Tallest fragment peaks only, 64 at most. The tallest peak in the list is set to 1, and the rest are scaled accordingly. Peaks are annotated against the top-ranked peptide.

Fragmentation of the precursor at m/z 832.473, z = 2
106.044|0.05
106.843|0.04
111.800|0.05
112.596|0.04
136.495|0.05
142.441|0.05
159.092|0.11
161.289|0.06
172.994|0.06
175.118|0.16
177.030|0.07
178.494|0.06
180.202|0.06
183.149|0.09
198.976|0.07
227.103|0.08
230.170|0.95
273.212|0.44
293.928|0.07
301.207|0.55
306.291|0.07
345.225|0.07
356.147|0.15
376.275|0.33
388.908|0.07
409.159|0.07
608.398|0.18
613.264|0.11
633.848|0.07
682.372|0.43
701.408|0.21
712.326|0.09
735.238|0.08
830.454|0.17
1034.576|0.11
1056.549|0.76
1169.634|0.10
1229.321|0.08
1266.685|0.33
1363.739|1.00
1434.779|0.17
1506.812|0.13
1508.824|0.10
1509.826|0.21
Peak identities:
- y1, 175.118
- y3, 345.225
- y6, 701.408
- y7, 830.454
- y9, 1056.549
- y10, 1169.634
- y11, 1266.685
- y11 2+, 633.848
- y12, 1363.739
- y12 2+, 682.372
- b1, 301.207
- b4, 608.398
- b8, 1034.576
- a1, 273.212
- int. PE, 227.103
- int. PEE, 356.147
- int. PEEAW, 613.264
- imm. W, 159.092
- intact tag, 230.170
Top candidate: (+229.16)-APPLPEEAWVAVR (confidence 0.99)
PTMs: a TMT 6/10/11-plex tag on the N-terminus; Molecular formula: C75[13C]4H123N18[15N]O20; Calculated monoisotopic mass: 1662.9296 Da; Cleavages seen: 9 of 12; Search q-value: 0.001; Protein: F-box/LRR-repeat protein 8 (FBXL8, A0A8C0T202)

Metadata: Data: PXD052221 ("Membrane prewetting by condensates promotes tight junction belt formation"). The biological source of the sample is Canis lupus familiaris. Enzymatic digestion was performed using trypsin. Mass spectrometer used: Orbitrap Fusion Lumos.